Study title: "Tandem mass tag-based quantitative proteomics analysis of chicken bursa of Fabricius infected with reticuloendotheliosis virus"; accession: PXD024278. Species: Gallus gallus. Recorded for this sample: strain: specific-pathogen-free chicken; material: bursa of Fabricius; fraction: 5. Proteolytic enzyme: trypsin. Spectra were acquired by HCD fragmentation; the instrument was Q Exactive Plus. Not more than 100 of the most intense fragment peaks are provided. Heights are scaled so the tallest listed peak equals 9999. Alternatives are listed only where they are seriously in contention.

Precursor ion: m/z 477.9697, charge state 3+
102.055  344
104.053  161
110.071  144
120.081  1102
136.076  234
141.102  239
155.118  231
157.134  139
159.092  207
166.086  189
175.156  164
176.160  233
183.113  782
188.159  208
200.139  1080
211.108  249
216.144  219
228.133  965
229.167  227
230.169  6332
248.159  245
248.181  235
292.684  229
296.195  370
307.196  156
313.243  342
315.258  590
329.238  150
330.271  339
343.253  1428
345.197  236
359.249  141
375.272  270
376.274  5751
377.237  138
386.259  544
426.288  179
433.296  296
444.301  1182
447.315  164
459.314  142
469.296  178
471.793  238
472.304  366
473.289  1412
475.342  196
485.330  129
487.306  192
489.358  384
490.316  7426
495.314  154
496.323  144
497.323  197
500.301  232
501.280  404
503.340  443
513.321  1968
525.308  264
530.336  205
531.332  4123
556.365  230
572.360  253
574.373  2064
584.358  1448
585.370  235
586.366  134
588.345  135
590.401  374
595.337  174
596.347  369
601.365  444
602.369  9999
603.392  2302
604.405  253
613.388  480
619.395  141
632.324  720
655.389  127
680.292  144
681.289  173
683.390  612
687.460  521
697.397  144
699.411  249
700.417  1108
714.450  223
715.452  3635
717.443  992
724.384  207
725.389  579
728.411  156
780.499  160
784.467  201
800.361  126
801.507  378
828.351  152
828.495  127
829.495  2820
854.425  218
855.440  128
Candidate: [TMT6plex]-ITSALNLNK[TMT6plex] - firm
Mods: a TMT 6/10/11-plex tag on the N-terminus and a TMT 6/10/11-plex tag on K9
Elemental formula: C58[13C]8H116N14[15N]2O18
Monoisotopic mass: 1430.8863 Da
Explained intensity: 72%
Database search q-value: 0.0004
Protein match: Protein transport protein Sec31A (SEC31A, Q5F3X8)
Residues the ladder does not order: none
Peak assignments: 602.369 b4; 490.316 y2; 230.169 cleaved tag; 376.274 y1; 531.332 b3; 715.452 b5; 829.495 b6; 574.373 a4; 513.321 b3-H2O; 584.358 b4-H2O; 343.253 b1; 473.289 y2-NH3; 444.301 b2; 700.417 y4-NH3; 200.139 int(LN-CO); 717.443 y4; 228.133 int(LN); 315.258 a1; 687.460 a5; 503.340 a3; 472.304 y2-H2O; 426.288 b2-H2O; 359.249 y1-NH3